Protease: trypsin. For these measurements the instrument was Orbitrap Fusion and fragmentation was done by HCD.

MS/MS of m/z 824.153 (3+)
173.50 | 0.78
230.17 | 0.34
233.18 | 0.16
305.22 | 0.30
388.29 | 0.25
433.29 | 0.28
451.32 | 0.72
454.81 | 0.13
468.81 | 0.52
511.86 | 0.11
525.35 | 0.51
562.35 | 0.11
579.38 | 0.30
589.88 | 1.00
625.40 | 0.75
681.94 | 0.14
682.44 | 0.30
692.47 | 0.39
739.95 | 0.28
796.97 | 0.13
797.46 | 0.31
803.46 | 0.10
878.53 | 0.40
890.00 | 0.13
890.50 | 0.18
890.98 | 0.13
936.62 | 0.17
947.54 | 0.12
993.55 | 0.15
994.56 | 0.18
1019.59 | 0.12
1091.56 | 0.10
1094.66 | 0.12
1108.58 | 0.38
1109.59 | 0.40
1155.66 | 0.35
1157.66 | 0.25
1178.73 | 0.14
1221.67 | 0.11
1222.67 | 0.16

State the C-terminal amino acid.
K (lysine).

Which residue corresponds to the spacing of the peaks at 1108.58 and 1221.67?
The interval measures 113.09 and matches leucine or isoleucine (L/I), residue mass 113.08.

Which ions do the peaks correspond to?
{"451.32": "y1", "579.38": "y2", "692.47": "y3", "878.53": "y5", "993.55": "y6", "1108.58": "y7", "1221.67": "y8", "433.29": "b3^2", "936.62": "b4", "468.81": "b4^2", "525.35": "b5^2", "589.88": "b6^2", "625.40": "b7^2", "681.94": "b8^2", "796.97": "b10^2", "890.00": "b12^2", "562.35": "y2-NH3", "1091.56": "y7-NH3", "305.22": "cleaved tag", "890.50": "b12^2 M+1", "994.56": "y6 M+1", "1109.59": "y7 M+1", "1222.67": "y8 M+1"}

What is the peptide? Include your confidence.
[TMTpro]-K[TMTpro]GAAIEALN[Deamidated]DGELQK[TMTpro]
Chance of being right: 0.95
Next best: nothing close